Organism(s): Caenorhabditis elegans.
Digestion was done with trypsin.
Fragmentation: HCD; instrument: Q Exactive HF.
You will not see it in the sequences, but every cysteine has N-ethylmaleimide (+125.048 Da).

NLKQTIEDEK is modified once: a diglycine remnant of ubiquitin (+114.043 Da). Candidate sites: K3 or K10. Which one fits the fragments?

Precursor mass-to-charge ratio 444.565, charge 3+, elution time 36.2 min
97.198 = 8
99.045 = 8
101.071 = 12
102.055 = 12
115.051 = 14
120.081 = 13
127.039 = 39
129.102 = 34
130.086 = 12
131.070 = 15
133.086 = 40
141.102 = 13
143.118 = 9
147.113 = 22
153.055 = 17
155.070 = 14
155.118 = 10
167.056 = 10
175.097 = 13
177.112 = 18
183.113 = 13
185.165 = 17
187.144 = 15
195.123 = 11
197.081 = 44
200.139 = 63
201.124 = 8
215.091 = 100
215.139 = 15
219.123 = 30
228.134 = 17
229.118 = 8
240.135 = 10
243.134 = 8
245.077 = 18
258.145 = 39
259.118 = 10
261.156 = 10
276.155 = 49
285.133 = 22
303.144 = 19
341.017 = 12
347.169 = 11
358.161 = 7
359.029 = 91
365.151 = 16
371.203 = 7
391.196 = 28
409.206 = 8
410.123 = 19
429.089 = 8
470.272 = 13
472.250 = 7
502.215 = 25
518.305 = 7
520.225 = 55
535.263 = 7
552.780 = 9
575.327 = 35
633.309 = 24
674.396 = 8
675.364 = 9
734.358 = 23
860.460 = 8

With the modification at K3, the peptide reads NLK[GG]QTIEDEK. The assignment to K3 agrees with y2 at 276.155, y4 at 520.225 and y5 at 633.309, while the assignment to K10 does not.

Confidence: 99%
Labelled peaks: immonium Q (101.071); immonium E (102.055); y1-H2O (129.102); y1-NH3 (130.086); y1 (147.113); a2 (200.139); b2 (228.134); y2-H2O (258.145); y2 (276.155); internal-IED (358.161); b3 (470.272); internal-K[GG]QT (472.250); y4-H2O (502.215); y4 (520.225); y8++ (552.780); y5 (633.309); y6 (734.358)